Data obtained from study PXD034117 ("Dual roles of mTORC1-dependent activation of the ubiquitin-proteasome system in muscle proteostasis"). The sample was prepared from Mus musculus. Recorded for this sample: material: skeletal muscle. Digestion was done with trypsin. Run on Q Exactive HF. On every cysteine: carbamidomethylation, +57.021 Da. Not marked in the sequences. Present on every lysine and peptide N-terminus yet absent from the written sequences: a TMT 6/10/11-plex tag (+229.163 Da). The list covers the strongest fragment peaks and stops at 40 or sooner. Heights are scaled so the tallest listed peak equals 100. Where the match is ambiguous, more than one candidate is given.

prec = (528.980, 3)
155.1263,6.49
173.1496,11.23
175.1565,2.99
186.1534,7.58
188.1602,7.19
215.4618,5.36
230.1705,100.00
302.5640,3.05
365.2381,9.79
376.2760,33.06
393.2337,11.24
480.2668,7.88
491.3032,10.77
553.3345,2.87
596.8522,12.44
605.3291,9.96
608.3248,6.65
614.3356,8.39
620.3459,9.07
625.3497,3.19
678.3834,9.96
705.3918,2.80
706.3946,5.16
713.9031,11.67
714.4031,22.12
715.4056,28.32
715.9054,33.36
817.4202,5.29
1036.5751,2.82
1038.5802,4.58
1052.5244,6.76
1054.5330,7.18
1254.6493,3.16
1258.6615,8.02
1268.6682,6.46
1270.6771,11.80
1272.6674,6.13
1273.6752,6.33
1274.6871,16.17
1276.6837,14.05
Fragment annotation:
ion	m/z
y1 +K	376.28
y2 +D	491.30
y3 +E	620.35
y5^2 +QK	553.33
y6^2 +S	596.85
b1 +Y	393.23
b2 +S	480.27
b3 +Q	608.32
b6^2 +KED	605.33
a1	365.24
intact tag	230.17
Top candidate: YSQKEDK (prob. 99%)
PTMs: only the fixed ones; Monoisotopic mass: 1583.9128 Da; Share of listed intensity explained: 44%; Cleavages seen: 6 of 6; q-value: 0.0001; Measured neutral mass: 1583.918 Da; Residues the ladder does not order: none